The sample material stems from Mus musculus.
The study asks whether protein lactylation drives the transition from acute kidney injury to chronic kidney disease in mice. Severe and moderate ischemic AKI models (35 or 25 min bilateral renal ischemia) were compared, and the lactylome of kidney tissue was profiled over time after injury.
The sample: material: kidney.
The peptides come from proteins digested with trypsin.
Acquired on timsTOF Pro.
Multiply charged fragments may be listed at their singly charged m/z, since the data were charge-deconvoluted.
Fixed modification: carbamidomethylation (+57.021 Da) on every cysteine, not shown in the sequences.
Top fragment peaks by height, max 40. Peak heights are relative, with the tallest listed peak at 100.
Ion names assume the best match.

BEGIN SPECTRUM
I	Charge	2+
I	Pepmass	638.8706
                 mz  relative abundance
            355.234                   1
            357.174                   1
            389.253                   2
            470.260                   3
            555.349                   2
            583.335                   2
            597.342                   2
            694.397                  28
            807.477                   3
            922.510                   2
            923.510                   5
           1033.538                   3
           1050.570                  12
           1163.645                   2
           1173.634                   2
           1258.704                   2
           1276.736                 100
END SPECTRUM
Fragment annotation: y2 = 389.25 | y4 = 597.34 | y5 = 694.40 | y6 = 807.48 | y7 = 922.51 | y8 = 1050.57 | y9 = 1163.65 | b3 = 355.23 | b4 = 470.26 | b5 = 583.34 | y8-NH3 = 1033.54 | a5 = 555.35 | prec = 1276.74 | int(LQD) = 357.17
Possible sequences:
1) LLQDLPAHK[+86.0368]R (confidence 0.85)
2) another sequence or form (confidence 0.15)
Chemical formula: C57H97N17O16
Monoisotopic mass: 1275.7299 Da
Share of listed intensity explained: 95%
Bonds covered: 7 of 9
Order not shown by the fragments: A7-H8, K9-R10